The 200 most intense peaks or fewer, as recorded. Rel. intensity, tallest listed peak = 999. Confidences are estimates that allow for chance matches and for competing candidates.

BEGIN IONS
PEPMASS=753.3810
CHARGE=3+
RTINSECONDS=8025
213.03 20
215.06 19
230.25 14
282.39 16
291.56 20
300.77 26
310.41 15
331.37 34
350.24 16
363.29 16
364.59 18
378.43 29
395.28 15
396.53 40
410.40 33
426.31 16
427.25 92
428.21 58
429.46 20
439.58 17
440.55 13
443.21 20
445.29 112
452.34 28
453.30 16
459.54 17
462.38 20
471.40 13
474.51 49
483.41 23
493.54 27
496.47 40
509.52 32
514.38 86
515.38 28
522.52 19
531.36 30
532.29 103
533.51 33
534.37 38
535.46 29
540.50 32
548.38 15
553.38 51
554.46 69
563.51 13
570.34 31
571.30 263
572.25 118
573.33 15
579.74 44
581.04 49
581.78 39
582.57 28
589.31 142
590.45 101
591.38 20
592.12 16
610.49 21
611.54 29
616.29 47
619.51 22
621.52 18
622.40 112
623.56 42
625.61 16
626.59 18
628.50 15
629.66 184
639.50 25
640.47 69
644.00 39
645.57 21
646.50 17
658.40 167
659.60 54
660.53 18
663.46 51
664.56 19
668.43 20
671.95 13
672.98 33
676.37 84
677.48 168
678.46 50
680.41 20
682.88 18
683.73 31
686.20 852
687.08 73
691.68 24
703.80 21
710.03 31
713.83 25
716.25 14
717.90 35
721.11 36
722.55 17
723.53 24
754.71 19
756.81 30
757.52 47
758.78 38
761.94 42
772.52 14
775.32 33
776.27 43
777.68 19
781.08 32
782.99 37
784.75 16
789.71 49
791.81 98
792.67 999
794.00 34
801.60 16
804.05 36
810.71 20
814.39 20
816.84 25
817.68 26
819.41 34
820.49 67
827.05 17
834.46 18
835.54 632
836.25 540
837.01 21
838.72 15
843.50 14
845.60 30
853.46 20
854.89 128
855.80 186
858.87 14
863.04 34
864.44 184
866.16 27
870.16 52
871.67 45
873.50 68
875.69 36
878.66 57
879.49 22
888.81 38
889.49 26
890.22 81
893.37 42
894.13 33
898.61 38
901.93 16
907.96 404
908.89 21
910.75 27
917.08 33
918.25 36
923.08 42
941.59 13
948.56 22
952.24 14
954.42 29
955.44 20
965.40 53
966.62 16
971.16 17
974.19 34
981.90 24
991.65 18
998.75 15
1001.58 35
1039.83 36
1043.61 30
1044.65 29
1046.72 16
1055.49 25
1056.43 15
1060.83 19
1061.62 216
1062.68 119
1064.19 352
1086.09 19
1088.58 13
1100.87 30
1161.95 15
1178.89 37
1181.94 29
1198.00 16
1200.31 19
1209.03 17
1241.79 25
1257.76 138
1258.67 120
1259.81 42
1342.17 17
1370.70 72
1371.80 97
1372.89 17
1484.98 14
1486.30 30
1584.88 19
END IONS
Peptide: DGIGGAYAENLPVILVSGSPNTN
Posterior probability: 0.90
Not ruled out: none
Formula: C98H156N26O35
Intensity explained: 34%
Bonds covered: 8 of 22
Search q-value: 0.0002
Source protein: Probable pyruvate decarboxylase Pdc101 (pdc101, Q92345)
Protein positions: 88-110
Observed mass: 2257.121 Da
Order taken from the database: D1-N10, P12-V13, L15-V16, P20-N23
Explained peaks: 686.20: b14^2+, 835.54: b17^2+, 907.96: b19^2+, 1061.62: b11, 864.44: b18^2+, 629.66: b13^2+, 658.40: y7-H2O, 589.31: y6, 1257.76: b13, 854.89: b18-H2O^2+, 1258.67: b13 iso1, 1062.68: b11 iso1, 445.29: y4, 532.29: y5, 791.81: b16^2+, 427.25: y4-H2O, 514.38: y5-H2O, 676.37: y7, 1370.70: b14, 1001.58: y10, 515.38: y5-H2O iso1, 948.56: b10

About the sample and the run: Organism of origin: Schizosaccharomyces pombe OY26. The sample: strain: oy26; material: whole cell lysate; extract: in-gel digest with AspN. The protease used was Asp-N. Acquired on LTQ Orbitrap Elite with CID. MS2 resolution: low (0.5 m/z tolerance).